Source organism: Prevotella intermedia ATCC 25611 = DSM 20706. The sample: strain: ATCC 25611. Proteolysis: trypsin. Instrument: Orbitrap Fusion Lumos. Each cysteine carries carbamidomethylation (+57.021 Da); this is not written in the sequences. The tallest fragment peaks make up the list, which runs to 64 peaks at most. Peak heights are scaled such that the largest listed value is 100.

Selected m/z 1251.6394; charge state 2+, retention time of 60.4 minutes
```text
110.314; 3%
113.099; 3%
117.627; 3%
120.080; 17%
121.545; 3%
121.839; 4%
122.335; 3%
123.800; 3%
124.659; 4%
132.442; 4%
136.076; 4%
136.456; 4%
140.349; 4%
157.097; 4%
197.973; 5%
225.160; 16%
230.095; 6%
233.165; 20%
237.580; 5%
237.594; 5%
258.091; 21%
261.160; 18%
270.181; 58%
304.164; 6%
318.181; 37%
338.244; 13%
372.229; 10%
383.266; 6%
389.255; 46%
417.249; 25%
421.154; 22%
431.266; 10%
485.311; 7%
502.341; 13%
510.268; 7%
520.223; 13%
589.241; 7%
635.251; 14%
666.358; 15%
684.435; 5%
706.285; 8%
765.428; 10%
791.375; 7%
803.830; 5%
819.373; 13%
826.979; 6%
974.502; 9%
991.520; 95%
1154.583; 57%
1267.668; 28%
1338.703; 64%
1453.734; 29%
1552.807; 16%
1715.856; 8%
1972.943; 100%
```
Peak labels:
* 120.080 = F immonium
* 136.076 = Y immonium
* 157.097 = b2
* 230.095 = PC-CO internal
* 233.165 = LF-CO internal
* 258.091 = PC internal
* 261.160 = LF internal
* 270.181 = b3
* 318.181 = GLF internal
* 389.255 = a4
* 417.249 = b4
* 421.154 = PCY internal
* 431.266 = GLFI internal
* 510.268 = y4
* 520.223 = PCYV internal
* 635.251 = PCYVD internal
* 666.358 = y6
* 706.285 = PCYVDA internal
* 765.428 = y7
* 974.502 = y9-NH3
* 991.520 = y9
* 1154.583 = y10
* 1267.668 = y11
* 1338.703 = y12
* 1453.734 = y13
* 1552.807 = y14
* 1715.856 = y15
* 1972.943 = y17
ID: VGLFIPCYVDALYPEVGVATYR
Match confidence: 99%
Modified residues: only the fixed ones | Chemical formula: C118H176N26O32S | Monoisotopic mass: 2501.2665 Da | Intensity explained: 82% | Backbone bonds with an ion: 14 of 21 | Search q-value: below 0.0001 | Observed mass: 2501.264 Da